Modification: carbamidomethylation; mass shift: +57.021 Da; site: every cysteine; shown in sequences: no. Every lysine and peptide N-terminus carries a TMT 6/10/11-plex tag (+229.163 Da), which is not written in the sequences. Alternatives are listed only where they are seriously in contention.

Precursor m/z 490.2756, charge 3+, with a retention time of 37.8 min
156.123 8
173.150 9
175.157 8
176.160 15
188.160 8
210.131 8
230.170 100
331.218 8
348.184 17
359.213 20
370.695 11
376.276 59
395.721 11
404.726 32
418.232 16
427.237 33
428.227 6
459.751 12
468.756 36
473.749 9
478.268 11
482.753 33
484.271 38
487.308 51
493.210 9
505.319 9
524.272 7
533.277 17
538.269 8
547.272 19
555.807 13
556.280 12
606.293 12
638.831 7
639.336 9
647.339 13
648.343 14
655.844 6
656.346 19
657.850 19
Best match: unassigned
Precursor neutral mass: 1467.805 Da

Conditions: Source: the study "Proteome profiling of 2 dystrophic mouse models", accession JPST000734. Species: Mus musculus. Sample details: strain: C57BL/6 background; material: tibialis anterior muscle; health: mixed: healthy and Duchenne muscular dystrophy models; multiplexed genotypes: wild type, mdx, mdx52 (3 mice each); fraction: IEF fraction 49. The enzyme used for digestion was trypsin. Instrument and fragmentation method: Q Exactive, HCD.